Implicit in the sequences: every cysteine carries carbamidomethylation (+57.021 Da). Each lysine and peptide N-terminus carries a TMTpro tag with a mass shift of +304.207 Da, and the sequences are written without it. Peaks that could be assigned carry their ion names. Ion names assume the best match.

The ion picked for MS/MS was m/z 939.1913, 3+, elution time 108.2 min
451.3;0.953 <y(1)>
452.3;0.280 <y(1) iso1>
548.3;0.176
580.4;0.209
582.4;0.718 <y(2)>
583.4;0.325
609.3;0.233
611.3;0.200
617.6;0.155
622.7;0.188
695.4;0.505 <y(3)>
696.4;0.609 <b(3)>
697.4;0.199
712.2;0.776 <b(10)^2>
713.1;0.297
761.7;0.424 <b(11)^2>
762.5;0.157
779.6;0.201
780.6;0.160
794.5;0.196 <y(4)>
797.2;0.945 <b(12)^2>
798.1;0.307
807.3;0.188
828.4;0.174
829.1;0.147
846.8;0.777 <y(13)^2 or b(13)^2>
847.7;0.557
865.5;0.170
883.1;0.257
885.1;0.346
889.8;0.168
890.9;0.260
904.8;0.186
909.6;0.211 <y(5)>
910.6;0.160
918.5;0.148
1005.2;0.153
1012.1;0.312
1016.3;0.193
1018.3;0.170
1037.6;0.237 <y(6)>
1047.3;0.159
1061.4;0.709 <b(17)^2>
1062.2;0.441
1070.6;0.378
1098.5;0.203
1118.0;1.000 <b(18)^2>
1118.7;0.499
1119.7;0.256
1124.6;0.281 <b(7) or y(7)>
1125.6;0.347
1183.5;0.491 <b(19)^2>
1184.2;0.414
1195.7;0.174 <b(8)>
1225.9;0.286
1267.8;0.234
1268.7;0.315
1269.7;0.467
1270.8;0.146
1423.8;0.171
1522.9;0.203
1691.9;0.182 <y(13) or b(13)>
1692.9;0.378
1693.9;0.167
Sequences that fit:
1. YDLPPYAANIVAVSQDVLMK - 99%
PTMs: only the fixed ones; Chemical formula: C117[13C]14H209N25[15N]4O36S; Mass error: +1.2 ppm; Matched intensity: 45%; Backbone bonds with an ion: 11 of 19; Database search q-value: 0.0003; Taxon: Homo sapiens; Stretches of unproven order: Y1-L3, P4-A8, N9-I10, V13-S14

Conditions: This sample is of Homo sapiens origin. The study tested whether extending the post-mortem interval from 12 to 18 hours changes transcript and protein abundance in human donor retinas. Paired eyes from 7 donors were used: the right eye retina was preserved at 12 hours and the left eye at 18 hours. Proteins were measured by TMTpro 16-plex quantitative proteomics, with all samples in one multiplex split into high-pH fractions. Recorded for this sample: material: retina (macular punch inferior to fovea); mixed in multiplex: post-mortem interval 12 h and 18 h, 7 donors; fraction: high pH fraction 32% acetonitrile. Protein digestion was performed with trypsin. Acquisition: CID on Orbitrap Eclipse. Low-resolution MS/MS; allow 0.5 m/z on fragment masses.